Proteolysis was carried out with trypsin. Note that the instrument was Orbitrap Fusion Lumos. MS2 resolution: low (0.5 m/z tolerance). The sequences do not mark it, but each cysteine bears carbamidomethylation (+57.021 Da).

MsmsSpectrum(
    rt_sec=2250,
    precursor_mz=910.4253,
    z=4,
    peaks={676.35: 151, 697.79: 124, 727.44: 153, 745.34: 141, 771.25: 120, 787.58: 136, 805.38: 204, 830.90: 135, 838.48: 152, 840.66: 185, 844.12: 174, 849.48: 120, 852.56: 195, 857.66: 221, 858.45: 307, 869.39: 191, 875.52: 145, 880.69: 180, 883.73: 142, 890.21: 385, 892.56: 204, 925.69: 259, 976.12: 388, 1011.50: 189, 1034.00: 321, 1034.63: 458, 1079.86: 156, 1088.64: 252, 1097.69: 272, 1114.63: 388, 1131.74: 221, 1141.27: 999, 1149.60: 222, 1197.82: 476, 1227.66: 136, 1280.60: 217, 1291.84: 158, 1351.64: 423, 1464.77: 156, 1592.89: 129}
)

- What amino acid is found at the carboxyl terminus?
  Arginine, symbol R.

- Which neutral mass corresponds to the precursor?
  It is 3637.672 Da, since (m/z − 1.00728) × 4 gives that value.

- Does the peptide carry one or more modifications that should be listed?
  No.

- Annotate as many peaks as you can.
  676.35 -> y5, 727.44 -> b7-H2O, 745.34 -> b7, 787.58 -> b16++, 805.38 -> y6, 858.45 -> b8, 890.21 -> y15++, 925.69 -> y16++, 976.12 -> y17++, 1034.63 -> y8, 1079.86 -> y30+++, 1097.69 -> y19++, 1114.63 -> b12, 1141.27 -> y20++, 1149.60 -> y9, 1197.82 -> y21++, 1227.66 -> b13-H2O, 1280.60 -> y10, 1291.84 -> y23++, 1351.64 -> y11, 1464.77 -> y12, 1592.89 -> y13

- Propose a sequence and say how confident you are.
  TTLSDNLLAGAGMISQDTAGEQLAMDTKEDEQER
How sure: 98%

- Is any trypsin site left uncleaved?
  1, located after K28.

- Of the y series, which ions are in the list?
  y5, y6, y8, y9, y10, y11, y12, y13, y15, y16, y17, y19, y20, y21, y23 and y30.

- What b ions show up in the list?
  b7, b8, b12 and b16.